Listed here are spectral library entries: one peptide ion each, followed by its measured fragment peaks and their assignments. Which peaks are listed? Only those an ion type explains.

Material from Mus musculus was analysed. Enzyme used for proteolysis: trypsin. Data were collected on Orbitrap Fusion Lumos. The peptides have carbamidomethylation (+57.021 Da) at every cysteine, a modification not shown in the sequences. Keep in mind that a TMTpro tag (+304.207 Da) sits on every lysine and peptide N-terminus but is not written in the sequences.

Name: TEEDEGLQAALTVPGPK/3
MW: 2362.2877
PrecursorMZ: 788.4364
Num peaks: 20
155.081 56 int PG
197.128 61 int VP
200.102 50 int QA
274.690 60 y2^2+
305.214 267 whole tag
406.261 63 b1
451.320 407 y1
535.305 76 b2
548.373 312 y2
605.395 150 y3
664.347 103 b3
702.447 564 y4
761.361 41 b4-H2O
779.375 178 b4
908.416 198 b5
947.428 86 b6-H2O
965.438 999 b6
1050.525 98 a7
1078.522 324 b7
1206.580 81 b8
Confidence in the match: high